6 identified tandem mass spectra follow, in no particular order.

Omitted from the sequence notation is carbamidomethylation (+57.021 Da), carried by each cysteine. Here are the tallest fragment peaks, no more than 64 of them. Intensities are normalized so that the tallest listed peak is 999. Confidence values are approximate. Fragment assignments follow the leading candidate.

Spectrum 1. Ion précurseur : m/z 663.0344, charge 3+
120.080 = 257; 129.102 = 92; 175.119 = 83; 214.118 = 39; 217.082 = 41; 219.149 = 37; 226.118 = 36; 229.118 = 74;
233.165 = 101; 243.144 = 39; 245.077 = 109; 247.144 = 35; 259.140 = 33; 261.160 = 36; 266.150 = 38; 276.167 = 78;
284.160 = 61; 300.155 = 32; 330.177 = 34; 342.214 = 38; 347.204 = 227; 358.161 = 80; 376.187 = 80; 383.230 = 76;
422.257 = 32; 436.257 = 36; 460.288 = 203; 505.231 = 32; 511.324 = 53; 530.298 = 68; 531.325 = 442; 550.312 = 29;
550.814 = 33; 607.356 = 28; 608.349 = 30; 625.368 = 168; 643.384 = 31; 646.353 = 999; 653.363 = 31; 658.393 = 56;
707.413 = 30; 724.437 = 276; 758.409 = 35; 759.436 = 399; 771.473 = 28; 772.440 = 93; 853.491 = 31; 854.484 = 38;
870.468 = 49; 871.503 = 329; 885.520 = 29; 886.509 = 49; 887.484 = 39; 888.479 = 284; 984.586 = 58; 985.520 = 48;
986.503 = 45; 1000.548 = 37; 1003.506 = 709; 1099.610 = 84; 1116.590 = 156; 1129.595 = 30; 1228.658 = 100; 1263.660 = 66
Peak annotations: {"175.119": "y1", "276.167": "y2", "347.204": "y3", "460.288": "y4", "531.325": "y5", "646.353": "y6", "759.436": "y7", "888.479": "y8", "1003.506": "y9", "1116.590": "y10", "1263.660": "y11", "887.484": "y16^2+", "214.118": "b2", "342.214": "b3", "625.368": "b6", "724.437": "b7", "871.503": "b8", "436.257": "b8^2+", "984.586": "b9", "1099.610": "b10", "550.312": "b10^2+", "1228.658": "b11", "259.140": "y2-NH3", "330.177": "y3-NH3", "870.468": "y8-H2O", "607.356": "b6-H2O", "707.413": "b7-NH3", "853.491": "b8-H2O", "854.484": "b8-NH3", "217.082": "int(DE-CO)", "219.149": "int(VF-CO)", "229.118": "int(ID)", "233.165": "int(FI-CO)", "243.144": "int(NK)", "245.077": "int(DE)", "247.144": "int(VF)", "261.160": "int(FI)", "266.150": "int(PSV-H2O)", "284.160": "int(PSV)", "300.155": "int(IDA)", "358.161": "int(IDE)", "376.187": "int(FID)", "383.230": "int(PSVV)", "505.231": "int(FIDE)", "530.298": "int(PSVVF)", "643.384": "int(PSVVFI)", "120.080": "imm(F)", "550.814": "b10^2+ isotope"}
Ranking:
1. VNKPSVVFIDEIDALATR | secure
Calculated monoisotopic mass: 1986.0786 Da
Precursor mass error: +1.4 ppm
Explained intensity: 90%
Organism: Pisum sativum

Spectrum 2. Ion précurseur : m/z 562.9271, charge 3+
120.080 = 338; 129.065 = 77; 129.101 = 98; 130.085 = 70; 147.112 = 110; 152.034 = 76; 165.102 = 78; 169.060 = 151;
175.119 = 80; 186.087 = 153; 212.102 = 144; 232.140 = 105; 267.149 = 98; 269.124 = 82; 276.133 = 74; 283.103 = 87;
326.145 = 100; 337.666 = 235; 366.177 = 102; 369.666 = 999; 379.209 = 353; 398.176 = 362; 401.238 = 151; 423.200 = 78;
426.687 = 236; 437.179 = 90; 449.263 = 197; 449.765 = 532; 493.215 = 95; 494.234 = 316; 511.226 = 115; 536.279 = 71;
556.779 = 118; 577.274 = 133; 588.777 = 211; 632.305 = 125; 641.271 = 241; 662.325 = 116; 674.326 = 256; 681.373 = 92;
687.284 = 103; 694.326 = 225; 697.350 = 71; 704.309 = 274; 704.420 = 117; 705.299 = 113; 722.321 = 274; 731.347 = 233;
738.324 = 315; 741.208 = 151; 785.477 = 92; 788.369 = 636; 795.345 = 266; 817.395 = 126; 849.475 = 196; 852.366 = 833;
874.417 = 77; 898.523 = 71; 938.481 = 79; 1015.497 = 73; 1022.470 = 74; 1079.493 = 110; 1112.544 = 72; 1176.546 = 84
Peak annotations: {"175.119": "y1", "232.140": "y2", "379.209": "y3", "494.234": "y4", "641.271": "y5", "738.324": "y6", "369.666": "y6^2+", "795.345": "y7", "398.176": "y7^2+", "852.366": "y8", "426.687": "y8^2+", "1022.470": "y10", "1079.493": "y11", "1176.546": "y12", "588.777": "y12^2+", "694.326": "y15^2+", "186.087": "b2", "511.226": "b7", "722.321": "b10", "577.274": "y5-CH4SO", "674.326": "y6-CH4SO", "337.666": "y6-CH4SO^2+", "731.347": "y7-CH4SO", "366.177": "y7-CH4SO^2+", "788.369": "y8-CH4SO", "1015.497": "y11-CH4SO", "1112.544": "y12-CH4SO", "556.779": "y12-CH4SO^2+", "662.325": "y15-CH4SO^2+", "169.060": "b2-NH3", "283.103": "b4-NH3", "437.179": "b6-NH3", "493.215": "b7-H2O", "704.309": "b10-H2O", "705.299": "b10-NH3", "817.395": "b11-H2O", "874.417": "b12-H2O", "212.102": "int(GGP)", "269.124": "int(GGPG)", "423.200": "int(PGGPGG)", "120.080": "imm(F)"}
Ranking:
1. GQGGPGGPGGLGGPM(ox)DFGR | secure
Calculated monoisotopic mass: 1685.7580 Da
Precursor mass error: +0.9 ppm
Explained intensity: 76%
Organism: Pisum sativum

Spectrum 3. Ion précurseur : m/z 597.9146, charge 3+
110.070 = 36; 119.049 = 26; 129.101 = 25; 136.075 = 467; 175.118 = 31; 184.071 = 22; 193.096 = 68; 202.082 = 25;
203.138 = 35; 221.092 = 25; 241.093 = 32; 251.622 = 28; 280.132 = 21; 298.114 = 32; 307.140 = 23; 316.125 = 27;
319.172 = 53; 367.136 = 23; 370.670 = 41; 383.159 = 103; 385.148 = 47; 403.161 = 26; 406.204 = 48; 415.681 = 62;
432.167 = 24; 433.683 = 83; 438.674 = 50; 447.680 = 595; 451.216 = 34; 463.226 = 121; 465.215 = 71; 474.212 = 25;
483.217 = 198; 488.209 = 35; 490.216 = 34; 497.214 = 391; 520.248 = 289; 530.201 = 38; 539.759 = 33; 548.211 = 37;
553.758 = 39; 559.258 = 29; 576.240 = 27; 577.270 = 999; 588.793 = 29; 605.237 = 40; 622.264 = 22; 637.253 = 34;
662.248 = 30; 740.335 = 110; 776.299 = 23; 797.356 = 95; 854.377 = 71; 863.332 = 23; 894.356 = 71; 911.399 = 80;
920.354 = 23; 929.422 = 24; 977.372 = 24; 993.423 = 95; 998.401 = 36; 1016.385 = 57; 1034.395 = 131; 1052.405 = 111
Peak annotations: {"175.118": "y1", "319.172": "y3", "406.204": "y4", "463.226": "y5", "520.248": "y6", "577.270": "y7", "740.335": "y8", "370.670": "y8^2+", "797.356": "y9", "854.377": "y10", "911.399": "y11", "202.082": "b3", "316.125": "b5", "403.161": "b6", "1052.405": "b15", "251.622": "y6-H2O^2+", "559.258": "y7-H2O", "280.132": "y7-H2O^2+", "576.240": "y15-H2O^2+", "184.071": "b3-H2O", "241.093": "b4-H2O", "298.114": "b5-H2O", "385.148": "b6-H2O", "548.211": "b7-H2O", "605.237": "b8-H2O", "662.248": "b9-H2O", "776.299": "b11-H2O", "863.332": "b12-H2O", "920.354": "b13-H2O", "977.372": "b14-H2O", "1034.395": "b15-H2O", "193.096": "int(YG-CO)", "221.092": "int(YG)", "136.075": "imm(Y)"}
Ranking:
1. GGSGGSYGGGGSGGGYGGGSGSR | secure
Calculated monoisotopic mass: 1790.7204 Da
Precursor mass error: +0.9 ppm
Explained intensity: 58%
Organism: Homo sapiens
Looks chimeric with: HSQHM(ox)QEVIA/2 at m/z 598.28, with y2 203.138, b4 490.216, b5 637.253, b7 894.356, b8 993.423

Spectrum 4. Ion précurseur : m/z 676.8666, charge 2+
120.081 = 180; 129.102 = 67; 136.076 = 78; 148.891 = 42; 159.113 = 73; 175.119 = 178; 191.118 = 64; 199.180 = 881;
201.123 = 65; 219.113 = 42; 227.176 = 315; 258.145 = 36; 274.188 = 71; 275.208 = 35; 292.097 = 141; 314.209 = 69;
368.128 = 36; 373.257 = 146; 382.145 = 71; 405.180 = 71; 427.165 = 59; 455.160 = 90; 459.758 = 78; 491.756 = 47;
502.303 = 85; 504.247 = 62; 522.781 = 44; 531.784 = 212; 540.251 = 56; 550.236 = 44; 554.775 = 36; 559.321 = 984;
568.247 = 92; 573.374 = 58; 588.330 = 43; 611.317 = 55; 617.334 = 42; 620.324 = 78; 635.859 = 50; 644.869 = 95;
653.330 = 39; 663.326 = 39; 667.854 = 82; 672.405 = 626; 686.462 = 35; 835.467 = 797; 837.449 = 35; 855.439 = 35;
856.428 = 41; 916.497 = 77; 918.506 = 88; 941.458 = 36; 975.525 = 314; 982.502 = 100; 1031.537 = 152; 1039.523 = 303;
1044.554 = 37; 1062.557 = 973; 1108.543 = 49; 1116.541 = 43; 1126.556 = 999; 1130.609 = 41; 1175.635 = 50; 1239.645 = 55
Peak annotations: {"175.119": "y1", "274.188": "y2", "373.257": "y3", "502.303": "y4", "559.321": "y5", "672.405": "y6", "835.467": "y7", "982.502": "y8", "491.756": "y8^2+", "1039.523": "y9", "1126.556": "y10", "1239.645": "y11", "620.324": "y11^2+", "227.176": "b2", "314.209": "b3", "918.506": "y8-CH4SO", "459.758": "y8-CH4SO^2+", "975.525": "y9-CH4SO", "1062.557": "y10-CH4SO", "1108.543": "y10-H2O", "554.775": "y10-H2O^2+", "1175.635": "y11-CH4SO", "611.317": "y11-H2O^2+", "617.334": "b6-CH4SO", "199.180": "a2", "644.869": "p-CH4SO^2+", "667.854": "p-H2O^2+", "201.123": "int(LS)", "258.145": "int(LSG)", "292.097": "int(SGM(ox))", "368.128": "int(GM(ox)Y)", "405.180": "int(LSGM(ox))", "455.160": "int(SGM(ox)Y)", "136.076": "imm(Y)"}
Ranking:
1. LLSGM(ox)YLGEVVR | secure
Calculated monoisotopic mass: 1351.7170 Da
Precursor mass error: +1.2 ppm
Explained intensity: 81%
Organism: Pisum sativum

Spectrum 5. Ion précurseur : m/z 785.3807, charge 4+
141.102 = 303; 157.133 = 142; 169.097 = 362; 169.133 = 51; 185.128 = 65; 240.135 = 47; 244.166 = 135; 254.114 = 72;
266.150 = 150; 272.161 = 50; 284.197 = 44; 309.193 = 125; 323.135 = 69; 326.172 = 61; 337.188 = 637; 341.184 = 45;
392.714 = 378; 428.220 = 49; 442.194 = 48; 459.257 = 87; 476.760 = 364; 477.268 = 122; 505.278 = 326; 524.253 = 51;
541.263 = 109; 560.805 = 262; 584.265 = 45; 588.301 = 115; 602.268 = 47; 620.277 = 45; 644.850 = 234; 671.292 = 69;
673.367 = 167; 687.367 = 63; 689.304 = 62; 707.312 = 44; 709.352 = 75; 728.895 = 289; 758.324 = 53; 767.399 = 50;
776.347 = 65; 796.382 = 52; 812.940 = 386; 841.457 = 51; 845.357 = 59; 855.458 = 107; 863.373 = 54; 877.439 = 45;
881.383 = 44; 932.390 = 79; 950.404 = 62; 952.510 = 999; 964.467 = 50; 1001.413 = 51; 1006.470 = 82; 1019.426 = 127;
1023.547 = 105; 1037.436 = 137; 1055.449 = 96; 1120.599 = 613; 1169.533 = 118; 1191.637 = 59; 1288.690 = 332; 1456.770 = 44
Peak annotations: {"244.166": "y2", "459.257": "y4", "588.301": "y5", "687.367": "y6", "392.714": "y7^2+", "855.458": "y8", "952.510": "y9", "476.760": "y9^2+", "1023.547": "y10", "1120.599": "y11", "560.805": "y11^2+", "1191.637": "y12", "1288.690": "y13", "644.850": "y13^2+", "1456.770": "y15", "728.895": "y15^2+", "812.940": "y17^2+", "185.128": "b2", "272.161": "b3", "881.383": "b10", "1055.449": "b12", "767.399": "y7-NH3", "341.184": "b4-H2O", "689.304": "b8-H2O", "776.347": "b9-H2O", "863.373": "b10-H2O", "950.404": "b11-H2O", "1037.436": "b12-H2O", "157.133": "a2", "141.102": "int(PA-CO)", "169.097": "int(PA)", "240.135": "int(APA)", "266.150": "int(PAP)", "326.172": "int(PVE)", "337.188": "int(PAPA)", "442.194": "int(ESQP)", "505.278": "int(PAPAPA)", "541.263": "int(PVESQ)"}
Ranking:
1. ALSSSSSSSSSSPSSSTPAPAPAPAPAPVESQPK | secure
Calculated monoisotopic mass: 3137.5000 Da
Precursor mass error: -2.0 ppm
Explained intensity: 80%
Organism: Pisum sativum

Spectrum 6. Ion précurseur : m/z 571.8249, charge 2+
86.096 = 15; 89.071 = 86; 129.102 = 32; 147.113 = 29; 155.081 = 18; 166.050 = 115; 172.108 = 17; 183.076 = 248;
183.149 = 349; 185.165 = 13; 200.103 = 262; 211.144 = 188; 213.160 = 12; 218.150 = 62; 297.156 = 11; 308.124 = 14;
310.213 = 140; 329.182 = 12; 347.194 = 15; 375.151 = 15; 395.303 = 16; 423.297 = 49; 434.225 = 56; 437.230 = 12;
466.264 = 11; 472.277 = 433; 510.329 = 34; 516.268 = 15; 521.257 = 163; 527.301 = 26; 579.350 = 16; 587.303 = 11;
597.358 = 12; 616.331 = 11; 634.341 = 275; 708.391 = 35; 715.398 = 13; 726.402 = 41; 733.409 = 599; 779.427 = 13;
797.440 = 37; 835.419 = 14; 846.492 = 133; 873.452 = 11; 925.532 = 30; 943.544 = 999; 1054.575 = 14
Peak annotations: {"147.113": "y1", "218.150": "y2", "347.194": "y3", "434.225": "y4", "521.257": "y5", "634.341": "y6", "733.409": "y7", "846.492": "y8", "943.544": "y9", "472.277": "y9^2+", "200.103": "b2", "297.156": "b3", "129.102": "y1-H2O", "329.182": "y3-H2O", "616.331": "y6-H2O", "715.398": "y7-H2O", "925.532": "y9-H2O", "1054.575": "y10-NH3", "527.301": "y10-H2O^2+", "183.076": "b2-NH3", "779.427": "b8-NH3", "172.108": "a2", "183.149": "int(PI-CO)", "185.165": "int(IV-CO)", "211.144": "int(PI)", "213.160": "int(IV)", "310.213": "int(PIV)", "375.151": "int(SSEA)", "423.297": "int(PIVL)", "510.329": "int(PIVLS)", "597.358": "int(PIVLSS)", "86.096": "imm(L/I)"}
Ranking:
1. AQPIVLSSEAK | secure
Calculated monoisotopic mass: 1141.6343 Da
Precursor mass error: +0.8 ppm
Explained intensity: 90%

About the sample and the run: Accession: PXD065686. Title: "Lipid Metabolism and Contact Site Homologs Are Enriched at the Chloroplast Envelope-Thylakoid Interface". The sample derives from Lathyrus oleraceus. Proteolytic enzyme: trypsin. Spectra from Orbitrap Eclipse.